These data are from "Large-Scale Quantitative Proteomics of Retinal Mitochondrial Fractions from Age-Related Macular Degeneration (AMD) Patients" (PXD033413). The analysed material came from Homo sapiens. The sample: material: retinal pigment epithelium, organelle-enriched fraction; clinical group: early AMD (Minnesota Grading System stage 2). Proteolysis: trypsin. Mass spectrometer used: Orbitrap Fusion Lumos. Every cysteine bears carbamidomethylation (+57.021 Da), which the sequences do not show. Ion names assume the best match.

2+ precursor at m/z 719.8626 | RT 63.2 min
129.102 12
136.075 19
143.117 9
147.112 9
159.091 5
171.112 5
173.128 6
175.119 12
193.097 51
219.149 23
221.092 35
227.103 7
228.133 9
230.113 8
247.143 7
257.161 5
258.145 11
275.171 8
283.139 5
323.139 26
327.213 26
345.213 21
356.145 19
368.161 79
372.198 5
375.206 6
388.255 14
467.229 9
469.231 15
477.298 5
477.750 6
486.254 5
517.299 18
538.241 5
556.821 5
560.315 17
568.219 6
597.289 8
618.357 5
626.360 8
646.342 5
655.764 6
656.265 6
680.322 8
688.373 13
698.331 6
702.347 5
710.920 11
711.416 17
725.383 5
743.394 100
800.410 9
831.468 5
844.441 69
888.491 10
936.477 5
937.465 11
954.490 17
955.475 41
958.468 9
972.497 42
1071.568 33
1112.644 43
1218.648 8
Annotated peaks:
mz,ion
147.112,y1+
275.171,y2+
388.255,y3+
517.299,y4+
646.342,y5+
743.394,y6+
372.198,y6++
844.441,y7+
972.497,y8+
1071.568,y9+
1218.648,y10+
221.092,b2+
368.161,b3+
467.229,b4+
129.102,y1-H2O+
257.161,y2-H2O+
258.145,y2-NH3+
725.383,y6-H2O+
954.490,y8-H2O+
955.475,y8-NH3+
477.750,y8-H2O++
193.097,a2+
219.149,int(FV-CO)
227.103,int(PE)
228.133,int(VQ)
230.113,int(QT)
247.143,int(FV)
356.145,int(PEE)
469.231,int(PEEL)
597.289,int(PEELQ)
136.075,imm Y
Potential peptides:
#1 GYFVQTPEELQK [secure, 99%]
PTMs: none
Chemical formula: C66H99N15O21
Calculated mass: 1437.7140 Da
Mass error: -2.3 ppm
Matched intensity: 67%
Protein: 2-hydroxyacyl-CoA lyase 1 (HACL1, Q9UJ83)
Residues: 529-540
Protein's organism: Homo sapiens
Precursor neutral mass: 1437.711 Da
Order not fixed by the main ion series: G1-Y2